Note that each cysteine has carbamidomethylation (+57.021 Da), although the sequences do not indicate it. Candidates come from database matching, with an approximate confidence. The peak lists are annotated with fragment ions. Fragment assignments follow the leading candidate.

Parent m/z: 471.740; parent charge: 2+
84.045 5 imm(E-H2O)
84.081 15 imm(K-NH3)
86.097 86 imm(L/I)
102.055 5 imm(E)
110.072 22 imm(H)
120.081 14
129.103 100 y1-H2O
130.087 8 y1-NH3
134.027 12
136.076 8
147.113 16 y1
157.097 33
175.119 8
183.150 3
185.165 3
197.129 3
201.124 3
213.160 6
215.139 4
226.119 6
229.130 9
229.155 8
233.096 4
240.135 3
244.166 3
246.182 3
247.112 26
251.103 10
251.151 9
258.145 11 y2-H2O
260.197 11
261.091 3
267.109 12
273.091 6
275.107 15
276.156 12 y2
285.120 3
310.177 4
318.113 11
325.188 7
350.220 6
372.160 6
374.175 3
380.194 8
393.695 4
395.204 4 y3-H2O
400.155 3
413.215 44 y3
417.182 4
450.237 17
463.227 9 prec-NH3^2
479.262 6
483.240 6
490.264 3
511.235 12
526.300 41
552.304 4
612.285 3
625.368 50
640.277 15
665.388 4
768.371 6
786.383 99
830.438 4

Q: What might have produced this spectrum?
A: (+42.01)-IARM(+15.99)HEK - good, 90%

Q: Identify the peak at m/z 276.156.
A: At m/z 276.156 the ion is y2, which denotes the last 2 residues (EK), charge 1+.